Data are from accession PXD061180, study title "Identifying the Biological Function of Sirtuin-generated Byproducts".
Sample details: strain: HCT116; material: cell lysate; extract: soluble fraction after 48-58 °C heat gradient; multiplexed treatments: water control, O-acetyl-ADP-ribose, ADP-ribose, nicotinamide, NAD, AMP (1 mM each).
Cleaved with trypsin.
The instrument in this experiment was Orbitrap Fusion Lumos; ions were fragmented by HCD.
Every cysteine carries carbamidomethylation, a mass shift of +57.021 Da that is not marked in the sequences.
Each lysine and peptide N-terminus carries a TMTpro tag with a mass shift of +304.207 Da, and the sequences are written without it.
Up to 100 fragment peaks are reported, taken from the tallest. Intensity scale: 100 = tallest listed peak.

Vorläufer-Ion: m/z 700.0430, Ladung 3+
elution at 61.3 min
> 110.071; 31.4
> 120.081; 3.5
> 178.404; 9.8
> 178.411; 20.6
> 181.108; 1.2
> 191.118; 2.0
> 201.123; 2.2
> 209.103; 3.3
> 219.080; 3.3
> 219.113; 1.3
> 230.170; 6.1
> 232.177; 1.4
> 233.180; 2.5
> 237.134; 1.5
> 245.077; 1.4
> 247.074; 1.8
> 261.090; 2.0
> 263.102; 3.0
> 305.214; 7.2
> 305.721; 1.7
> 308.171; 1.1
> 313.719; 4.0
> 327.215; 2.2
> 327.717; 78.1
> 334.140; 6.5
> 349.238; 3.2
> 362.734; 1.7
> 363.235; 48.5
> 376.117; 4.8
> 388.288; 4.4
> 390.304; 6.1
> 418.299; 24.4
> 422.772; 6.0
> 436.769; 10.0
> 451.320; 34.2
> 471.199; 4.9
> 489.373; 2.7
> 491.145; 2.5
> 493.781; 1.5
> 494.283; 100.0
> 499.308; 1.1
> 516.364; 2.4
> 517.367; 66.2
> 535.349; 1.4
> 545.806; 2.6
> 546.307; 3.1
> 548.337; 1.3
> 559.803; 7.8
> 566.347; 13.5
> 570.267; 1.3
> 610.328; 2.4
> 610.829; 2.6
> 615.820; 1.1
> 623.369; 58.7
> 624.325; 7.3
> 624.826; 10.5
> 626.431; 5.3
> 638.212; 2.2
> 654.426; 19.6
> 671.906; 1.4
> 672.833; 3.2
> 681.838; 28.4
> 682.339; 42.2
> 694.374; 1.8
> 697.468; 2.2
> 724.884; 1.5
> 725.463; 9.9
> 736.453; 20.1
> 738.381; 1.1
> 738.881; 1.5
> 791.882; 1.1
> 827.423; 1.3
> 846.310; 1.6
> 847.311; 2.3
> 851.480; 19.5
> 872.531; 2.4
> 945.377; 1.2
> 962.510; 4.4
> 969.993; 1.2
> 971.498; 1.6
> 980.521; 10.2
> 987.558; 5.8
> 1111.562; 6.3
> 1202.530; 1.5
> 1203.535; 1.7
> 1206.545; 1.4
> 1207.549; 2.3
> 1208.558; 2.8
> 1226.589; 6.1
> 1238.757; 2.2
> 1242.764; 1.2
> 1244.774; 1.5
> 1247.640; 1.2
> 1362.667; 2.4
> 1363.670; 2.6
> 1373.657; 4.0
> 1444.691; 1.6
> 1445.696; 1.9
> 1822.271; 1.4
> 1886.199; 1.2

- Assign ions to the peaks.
  y1 = 451.320, y2 = 566.347, y3 = 623.369, y4 = 736.453, y5 = 851.480, y6 = 980.521, y7 = 1111.562, y8 = 1226.589, y9 = 1373.657, y10 = 1444.691, b1 = 418.299, b2 = 517.367, b3 = 654.426, b3^2+ = 327.717, b4 = 725.463, b4^2+ = 363.235, b5 = 872.531, b5^2+ = 436.769, b6 = 987.558, b6^2+ = 494.283, b7^2+ = 559.803, b8 = 1247.640, b8^2+ = 624.325, b9 = 1362.667, b9^2+ = 681.838, b10^2+ = 738.381, y2-H2O = 548.337, y6-H2O = 962.510, b9-H2O^2+ = 672.833, a1 = 390.304, a2 = 489.373, a3 = 626.431, a4 = 697.468, parent-NH3^3+ = 694.374, internal HA-CO = 181.108, internal AF-CO = 191.118, internal HA = 209.103, internal DM-CO = 219.080, internal AF = 219.113, internal VH = 237.134, internal ED = 245.077, internal DM = 247.074, internal ME = 261.090, internal FD = 263.102, internal VHA = 308.171, internal AFD = 334.140, internal DME = 376.117, internal HAFD = 471.199, internal DMED = 491.145, H immonium = 110.071, F immonium = 120.081, intact tag = 305.214, b8^2+ M+1 = 624.826, b9^2+ M+1 = 682.339, b10^2+ M+1 = 738.881, b9 M+1 = 1363.670, y10 M+1 = 1445.696

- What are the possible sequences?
  IVHAFDMEDLGDK (confidence 0.99)

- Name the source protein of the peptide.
  CDGSH iron-sulfur domain-containing protein 1 (CISD1, Q9NZ45), residues 56 to 68.